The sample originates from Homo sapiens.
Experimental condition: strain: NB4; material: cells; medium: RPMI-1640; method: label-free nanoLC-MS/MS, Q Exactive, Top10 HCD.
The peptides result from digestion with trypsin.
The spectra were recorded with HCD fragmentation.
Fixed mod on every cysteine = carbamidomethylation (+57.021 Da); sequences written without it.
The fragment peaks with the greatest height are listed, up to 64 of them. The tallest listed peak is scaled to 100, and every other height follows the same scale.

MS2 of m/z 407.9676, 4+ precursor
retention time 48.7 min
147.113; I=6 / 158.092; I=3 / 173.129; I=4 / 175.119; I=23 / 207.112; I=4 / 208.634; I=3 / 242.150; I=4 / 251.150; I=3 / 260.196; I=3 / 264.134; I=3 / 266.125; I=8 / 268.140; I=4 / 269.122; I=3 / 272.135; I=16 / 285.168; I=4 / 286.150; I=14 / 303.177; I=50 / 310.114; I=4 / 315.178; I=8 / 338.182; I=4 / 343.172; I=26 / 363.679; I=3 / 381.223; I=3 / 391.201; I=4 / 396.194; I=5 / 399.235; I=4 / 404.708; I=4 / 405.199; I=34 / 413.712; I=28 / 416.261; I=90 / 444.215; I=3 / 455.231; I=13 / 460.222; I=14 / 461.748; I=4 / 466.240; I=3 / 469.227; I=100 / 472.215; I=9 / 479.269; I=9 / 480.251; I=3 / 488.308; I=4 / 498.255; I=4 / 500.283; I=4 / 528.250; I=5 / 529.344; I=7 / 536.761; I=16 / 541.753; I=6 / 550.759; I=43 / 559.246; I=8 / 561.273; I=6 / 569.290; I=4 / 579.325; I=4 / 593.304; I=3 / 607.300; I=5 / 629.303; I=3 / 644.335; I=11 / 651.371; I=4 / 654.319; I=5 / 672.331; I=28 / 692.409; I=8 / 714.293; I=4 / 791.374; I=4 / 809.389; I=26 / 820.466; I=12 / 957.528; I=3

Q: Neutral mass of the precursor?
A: Computed: 1627.841 Da. Method: (m/z − 1.00728) × 4.

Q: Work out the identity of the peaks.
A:
- y1, 175.119
- y2, 303.177
- y3, 416.261
- y3^2, 208.634
- y4, 529.344
- y5, 692.409
- y6, 820.466
- y7, 957.528
- y7^2, 479.269
- y9^2, 579.325
- b2, 272.135
- b3, 343.172
- b4, 472.215
- b5, 559.246
- b6, 672.331
- b7, 809.389
- b7^2, 405.199
- b8^2, 469.227
- b9^2, 550.759
- b10^2, 607.300
- y1-NH3, 158.092
- y2-H2O, 285.168
- y2-NH3, 286.150
- y3-NH3, 399.235
- b6-H2O, 654.319
- b7-H2O, 791.374
- b7-H2O^2, 396.194
- b8-H2O^2, 460.222
- b9-H2O^2, 541.753
- a3, 315.178
- a6, 644.335
- int LQ, 242.150
- int IH, 251.150
- int HQ, 266.125
- int SIH, 338.182
- int SIHQ, 466.240

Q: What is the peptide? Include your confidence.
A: RDAESIHQYLLQR - 99%